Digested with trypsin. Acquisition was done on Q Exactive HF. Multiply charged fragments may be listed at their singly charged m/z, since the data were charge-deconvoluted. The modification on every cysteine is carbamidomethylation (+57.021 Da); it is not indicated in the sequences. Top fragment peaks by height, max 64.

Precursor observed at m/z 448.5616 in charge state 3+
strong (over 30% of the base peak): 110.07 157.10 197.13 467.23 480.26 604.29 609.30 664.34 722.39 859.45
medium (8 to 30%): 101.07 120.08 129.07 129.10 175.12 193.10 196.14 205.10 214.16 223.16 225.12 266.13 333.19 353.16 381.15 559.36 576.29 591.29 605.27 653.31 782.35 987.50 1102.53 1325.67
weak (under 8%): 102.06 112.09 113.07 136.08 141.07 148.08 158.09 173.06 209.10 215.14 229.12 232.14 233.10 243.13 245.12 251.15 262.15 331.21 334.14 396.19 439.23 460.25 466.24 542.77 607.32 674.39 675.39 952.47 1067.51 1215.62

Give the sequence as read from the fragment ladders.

Taking the precursor at m/z 448.5616 with its charge of 3+, we get a neutral mass of 1342.663 Da.

From the C-terminus, the y series, with water plus one proton (19.018) as its origin:
y1 175.12: +156.10 = R
y2 262.15: +87.03 = S
y3 333.19: +71.04 = A
y4 480.26: +147.07 = F
y5 609.30: +129.04 = E
y6 722.39: +113.09 = L/I
y7 859.45: +137.06 = H
y? 987.50: +128.05 = perhaps Q, or A + G (order unknown)
y? 1102.53: +115.03 = D
y? 1215.62: +113.09 = L/I
From the end of the y ladder to the whole peptide (MH+): 128.05 = Q

From these steps alone: QLD[128.05]HLEFASR. Any L could be I.

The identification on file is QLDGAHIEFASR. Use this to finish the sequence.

Gap 128.05 -> GA (128.059)
The whole peptide comes to 1342.663 Da, against 1342.663 measured.

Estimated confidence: 99%
Peaks accounted for: 101.07 [a1], 102.06 [imm(E)], 110.07 [imm(H)], 112.09 [imm(R-NH3)], 120.08 [imm(F)], 129.07 [GA internal], 158.09 [y1-NH3], 173.06 [DG internal], 175.12 [y1], 209.10 [AH internal], 214.16 [a2], 215.14 [IE-CO internal], 223.16 [HI-CO internal], 225.12 [b2-NH3], 229.12 [LD internal], 243.13 [IE internal], 245.12 [y2-NH3], 251.15 [HI internal], 262.15 [y2], 266.13 [GAH internal], 333.19 [y3], 381.15 [DGAH internal], 396.19 [b4-H2O], 467.23 [b5-H2O], 480.26 [y4], 542.77 [y10-H2O(2+)], 591.29 [y5-H2O], 604.29 [b6-H2O], 605.27 [b6-NH3], 609.30 [y5], 722.39 [y6], 859.45 [y7], 987.50 [y9], 1102.53 [y10], 1215.62 [y11]